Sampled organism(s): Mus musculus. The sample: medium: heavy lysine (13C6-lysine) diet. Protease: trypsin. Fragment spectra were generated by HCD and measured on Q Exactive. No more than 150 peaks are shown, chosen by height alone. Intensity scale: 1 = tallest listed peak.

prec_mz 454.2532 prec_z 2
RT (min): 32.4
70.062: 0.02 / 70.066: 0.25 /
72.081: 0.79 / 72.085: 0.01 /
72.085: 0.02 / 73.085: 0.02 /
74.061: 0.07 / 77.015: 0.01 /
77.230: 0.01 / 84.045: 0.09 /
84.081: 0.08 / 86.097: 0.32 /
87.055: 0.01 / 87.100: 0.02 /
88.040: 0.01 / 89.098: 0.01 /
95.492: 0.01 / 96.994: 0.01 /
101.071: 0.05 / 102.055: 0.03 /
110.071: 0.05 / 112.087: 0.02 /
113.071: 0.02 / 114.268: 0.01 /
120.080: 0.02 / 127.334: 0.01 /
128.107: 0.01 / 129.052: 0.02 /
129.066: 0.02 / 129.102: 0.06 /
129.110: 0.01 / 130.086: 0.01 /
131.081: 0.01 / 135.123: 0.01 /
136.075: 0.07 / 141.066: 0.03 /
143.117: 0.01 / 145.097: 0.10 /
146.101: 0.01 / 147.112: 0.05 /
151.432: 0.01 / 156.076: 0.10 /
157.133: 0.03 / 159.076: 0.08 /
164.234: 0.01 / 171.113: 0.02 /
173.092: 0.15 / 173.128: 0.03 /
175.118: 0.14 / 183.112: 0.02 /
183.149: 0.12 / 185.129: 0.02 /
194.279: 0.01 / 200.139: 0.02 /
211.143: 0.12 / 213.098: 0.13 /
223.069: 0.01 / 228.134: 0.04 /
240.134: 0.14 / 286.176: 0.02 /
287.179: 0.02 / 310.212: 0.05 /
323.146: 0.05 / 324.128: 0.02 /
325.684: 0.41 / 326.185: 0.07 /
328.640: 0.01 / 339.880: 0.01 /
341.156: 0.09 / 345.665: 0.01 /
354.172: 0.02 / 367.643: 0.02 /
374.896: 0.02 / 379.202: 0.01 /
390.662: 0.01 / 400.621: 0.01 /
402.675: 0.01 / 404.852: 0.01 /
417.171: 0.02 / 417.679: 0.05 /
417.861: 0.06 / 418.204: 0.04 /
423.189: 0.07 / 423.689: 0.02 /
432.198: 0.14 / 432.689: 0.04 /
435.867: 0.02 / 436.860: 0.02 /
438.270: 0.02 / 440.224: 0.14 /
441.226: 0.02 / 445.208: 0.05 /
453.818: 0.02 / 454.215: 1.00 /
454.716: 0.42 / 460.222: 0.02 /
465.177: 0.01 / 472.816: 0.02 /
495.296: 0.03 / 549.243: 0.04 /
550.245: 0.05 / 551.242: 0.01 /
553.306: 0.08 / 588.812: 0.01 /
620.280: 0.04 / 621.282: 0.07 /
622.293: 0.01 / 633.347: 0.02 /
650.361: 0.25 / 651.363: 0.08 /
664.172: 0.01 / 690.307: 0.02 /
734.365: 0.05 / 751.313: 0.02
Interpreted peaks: 70.066: P immonium, 72.081: V immonium, 73.085: V immonium M+1, 84.045: Q-NH3 immonium, 86.097: L/I immonium, 87.100: L/I immonium M+1, 101.071: Q immonium, 110.071: H immonium, 131.081: a2, 141.066: b2-H2O, 156.076: y1, 159.076: b2, 183.149: int PL-CO, 200.139: int VQ-CO, 211.143: int PL, 213.098: y2, 228.134: int VQ, 240.134: b3-H2O, 310.212: int VPL, 323.146: y3-H2O, 324.128: y3-NH3, 325.684: y6^2+, 326.185: y6^2+ M+1, 341.156: y3, 438.270: int PLVQ, 440.224: y4, 441.226: y4 M+1, 553.306: y5, 650.361: y6, 651.363: y6 M+1
Peptide candidates:
* ASVPLVQGH	0.99
Mods: none
Monoisotopic mass: 906.4923 Da
Explained intensity: 49%
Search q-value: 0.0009
Taxon: Mus musculus
Measured neutral mass: 906.492 Da
Probable second peptide in the scan: TALAMGADR/2 at m/z 453.23, with 173.092: b2, 175.118: y1, 286.176: b3, 418.204: y4, 549.243: y5, 620.280: y6